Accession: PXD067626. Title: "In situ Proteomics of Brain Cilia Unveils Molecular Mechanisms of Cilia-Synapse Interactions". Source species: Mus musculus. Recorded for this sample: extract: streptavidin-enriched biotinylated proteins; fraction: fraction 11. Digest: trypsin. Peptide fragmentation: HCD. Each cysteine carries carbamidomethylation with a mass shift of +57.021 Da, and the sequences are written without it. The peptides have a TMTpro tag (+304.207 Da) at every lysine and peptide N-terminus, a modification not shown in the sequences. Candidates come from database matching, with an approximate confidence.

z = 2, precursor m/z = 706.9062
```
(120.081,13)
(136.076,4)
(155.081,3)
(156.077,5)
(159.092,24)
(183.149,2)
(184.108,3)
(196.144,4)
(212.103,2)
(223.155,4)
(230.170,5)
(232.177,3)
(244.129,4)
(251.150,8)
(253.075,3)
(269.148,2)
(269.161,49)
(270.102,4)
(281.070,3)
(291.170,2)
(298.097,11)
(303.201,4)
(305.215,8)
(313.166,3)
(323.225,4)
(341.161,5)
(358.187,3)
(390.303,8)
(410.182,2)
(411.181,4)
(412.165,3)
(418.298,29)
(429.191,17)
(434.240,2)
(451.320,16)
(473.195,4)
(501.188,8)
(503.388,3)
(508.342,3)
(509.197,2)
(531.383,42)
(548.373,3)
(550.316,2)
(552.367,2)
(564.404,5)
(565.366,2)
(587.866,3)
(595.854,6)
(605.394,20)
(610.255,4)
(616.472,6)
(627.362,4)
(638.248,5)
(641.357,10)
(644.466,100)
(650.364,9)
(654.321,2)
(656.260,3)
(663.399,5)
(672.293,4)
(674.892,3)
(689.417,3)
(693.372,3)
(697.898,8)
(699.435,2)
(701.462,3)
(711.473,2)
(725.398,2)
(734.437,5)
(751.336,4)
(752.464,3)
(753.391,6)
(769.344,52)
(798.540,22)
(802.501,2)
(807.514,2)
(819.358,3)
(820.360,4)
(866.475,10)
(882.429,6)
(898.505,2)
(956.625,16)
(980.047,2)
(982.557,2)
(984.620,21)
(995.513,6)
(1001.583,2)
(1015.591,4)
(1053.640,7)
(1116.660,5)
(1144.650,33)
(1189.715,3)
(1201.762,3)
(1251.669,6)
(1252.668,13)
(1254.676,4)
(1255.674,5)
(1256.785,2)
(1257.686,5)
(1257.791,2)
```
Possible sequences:
  LLLPGWCHL: high
Modifications: only the fixed ones
Elemental formula: C61[13C]7H106N14[15N]2O14S
Calculated monoisotopic mass: 1411.7971 Da
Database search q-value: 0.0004
Protein match: Neurochondrin (Ncdn, Q9Z0E0)
Residues: 463-471
Precursor neutral mass: 1411.798 Da
Peptide ends: one end was not made by the enzyme
Labelled peaks: 269.161: y2, 429.191: y3, 672.293: y5, 769.344: y6, 882.429: y7, 995.513: y8, 418.298: b1, 531.383: b2, 644.466: b3, 798.540: b5, 984.620: b6, 1144.650: b7, 641.357: b8^2, 251.150: y2-18, 411.181: y3-18, 390.303: a1, 503.388: a2, 616.472: a3, 956.625: a6, 1116.660: a7, 697.898: parent-18^2, 155.081: internal PG, 270.102: internal CH-28, 298.097: internal CH, 341.161: internal PGW, 501.188: internal PGWC, 638.248: internal PGWCH, 159.092: immonium W, 305.215: whole tag